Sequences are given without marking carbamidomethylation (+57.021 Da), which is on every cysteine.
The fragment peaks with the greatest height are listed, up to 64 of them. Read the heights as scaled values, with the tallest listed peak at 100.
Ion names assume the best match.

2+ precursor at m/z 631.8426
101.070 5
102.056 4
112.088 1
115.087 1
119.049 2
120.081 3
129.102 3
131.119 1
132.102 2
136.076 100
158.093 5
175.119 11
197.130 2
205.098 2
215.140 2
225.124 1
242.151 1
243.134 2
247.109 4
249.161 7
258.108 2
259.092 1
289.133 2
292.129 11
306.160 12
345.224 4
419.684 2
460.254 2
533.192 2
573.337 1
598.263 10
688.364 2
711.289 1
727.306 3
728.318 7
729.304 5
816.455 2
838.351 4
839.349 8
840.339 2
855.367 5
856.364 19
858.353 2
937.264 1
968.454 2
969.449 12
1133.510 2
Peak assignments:
- 175.119: y(1)
- 345.224: y(3)
- 460.254: y(4)
- 573.337: y(5)
- 688.364: y(6)
- 816.455: y(7)
- 205.098: b(2)
- 158.093: y(1)-17
- 102.056: imm E
- 112.088: imm R-17
- 120.081: imm F
Leading candidate: FGLEKDIDAVR (prob. 0.90)
Modifications: none
Formula: C56H91N15O18
Mass error: +3.2 ppm
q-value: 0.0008
Protein match: Extracellular solute-binding protein (HMPREF9195_01649, A0AA87TEN7)
Measured neutral mass: 1261.671 Da
Order taken from the database: F1-G2, L3-E4, A9-V10
Apparently also in the isolation window: GAYLQEYEMR (2+, m/z 630.29): b(3) 292.129, y(2) 306.160, y(4) 598.263, y(5) 727.306, y(6) 855.367, y(7) 968.454

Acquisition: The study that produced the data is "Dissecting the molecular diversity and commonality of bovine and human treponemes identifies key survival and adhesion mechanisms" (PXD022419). Comparative genomics of bovine digital dermatitis treponemes, human treponemes and a bovine gastrointestinal treponeme, supported by shotgun proteomics of the sequenced strains grown in routine culture. Proteomes were used to confirm expression of genes unique to bovine strains, such as the phosphate utilisation cluster and the mannuronic acid sugar pathway. The proteins underwent trypsin digestion. Which instrument? Q Exactive.